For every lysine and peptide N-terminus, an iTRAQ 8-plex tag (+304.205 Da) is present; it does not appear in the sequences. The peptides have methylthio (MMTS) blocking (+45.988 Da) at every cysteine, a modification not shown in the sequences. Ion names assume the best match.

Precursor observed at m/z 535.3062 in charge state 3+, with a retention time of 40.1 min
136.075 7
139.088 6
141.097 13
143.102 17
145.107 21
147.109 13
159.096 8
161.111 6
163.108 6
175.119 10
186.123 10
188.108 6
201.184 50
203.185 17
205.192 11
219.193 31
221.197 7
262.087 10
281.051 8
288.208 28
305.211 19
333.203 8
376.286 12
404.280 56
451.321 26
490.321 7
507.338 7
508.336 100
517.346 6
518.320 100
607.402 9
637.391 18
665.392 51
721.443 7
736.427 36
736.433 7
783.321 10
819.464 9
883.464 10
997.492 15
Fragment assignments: 451.321 (y(1)); 508.336 (y(2)); 607.402 (y(3)); 721.443 (y(4)); 404.280 (b(1)); 518.320 (b(2)); 665.392 (b(3)); 736.427 (b(4)); 883.464 (b(5)); 997.492 (b(6)); 819.464 (b(5)-CH4SO); 376.286 (a(1)); 490.321 (a(2)); 637.391 (a(3)); 305.211 (whole tag)
Suggested sequence: VNFAM(ox)NVGK
Match confidence: almost certain, 99%
Competing matches: n/a
Formula: C57[13C]14H118N18[15N]2O19S | Monoisotopic mass: 1602.9013 Da | Share of listed intensity explained: 60% | Bonds covered: 8 of 8 | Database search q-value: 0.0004 | Source protein: Pyruvate kinase PKM (PKM, P14618) | Stretches of unproven order: none

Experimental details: In terms of species, the sample is from Homo sapiens. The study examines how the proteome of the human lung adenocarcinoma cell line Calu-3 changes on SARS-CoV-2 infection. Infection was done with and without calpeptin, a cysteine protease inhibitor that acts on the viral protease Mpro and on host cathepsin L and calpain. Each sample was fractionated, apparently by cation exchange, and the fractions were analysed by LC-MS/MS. The peptides result from digestion with trypsin. The experiment used TripleTOF 5600 as its mass spectrometer.